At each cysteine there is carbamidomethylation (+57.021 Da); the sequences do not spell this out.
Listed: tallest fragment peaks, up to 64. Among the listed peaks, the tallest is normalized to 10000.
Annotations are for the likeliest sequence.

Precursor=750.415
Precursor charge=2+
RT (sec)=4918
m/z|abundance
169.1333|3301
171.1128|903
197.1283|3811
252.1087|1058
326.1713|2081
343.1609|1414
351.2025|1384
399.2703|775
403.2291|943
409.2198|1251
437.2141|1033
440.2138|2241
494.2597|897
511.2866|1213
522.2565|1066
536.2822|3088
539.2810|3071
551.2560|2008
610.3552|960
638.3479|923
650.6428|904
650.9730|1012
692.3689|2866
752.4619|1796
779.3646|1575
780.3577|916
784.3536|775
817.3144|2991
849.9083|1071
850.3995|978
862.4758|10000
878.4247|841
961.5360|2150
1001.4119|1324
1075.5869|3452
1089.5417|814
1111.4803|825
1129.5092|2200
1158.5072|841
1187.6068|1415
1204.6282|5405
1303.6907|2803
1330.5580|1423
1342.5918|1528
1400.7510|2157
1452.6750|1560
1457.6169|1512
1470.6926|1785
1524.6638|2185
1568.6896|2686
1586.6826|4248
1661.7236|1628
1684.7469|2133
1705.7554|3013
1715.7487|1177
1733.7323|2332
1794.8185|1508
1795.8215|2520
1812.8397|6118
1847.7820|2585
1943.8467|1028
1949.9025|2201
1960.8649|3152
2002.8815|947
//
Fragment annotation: {"y3 +GFK": 351.2025, "y5 +GQ": 536.2822, "y7 +GV": 692.3689, "y9 +LG": 862.4758, "y10 +V": 961.5360, "y11 +N": 1075.5869, "y12 +E": 1204.6282, "y13 +V": 1303.6907, "y14 +P": 1400.7510, "b2 +VP": 197.1283, "b5 +VEN": 539.2810, "b6 +V": 638.3479, "y12-NH3": 1187.6068, "b5-NH3": 522.2565, "a2": 169.1333, "a5": 511.2866, "a6": 610.3552, "int(PVE)": 326.1713, "int(VEN)": 343.1609, "int(PVEN)": 440.2138}
Hits:
#1 VPVENVLGGVGQGFK	high
Elemental formula: C68H110N18O20; Intensity explained: 42%; Bond coverage: 9 of 14; Residues the ladder does not order: L7-G8, G9-V10, G11-Q12, G13-K15

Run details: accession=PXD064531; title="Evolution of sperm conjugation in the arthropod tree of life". Sample details: organism: Lepyronia quadrangularis; material: spermatostyles (pooled from several males); extract: SDS-PAGE gel slice, in-gel tryptic digest; fraction: gel slice 2. The protease here was trypsin. MS instrument: Orbitrap Fusion Lumos.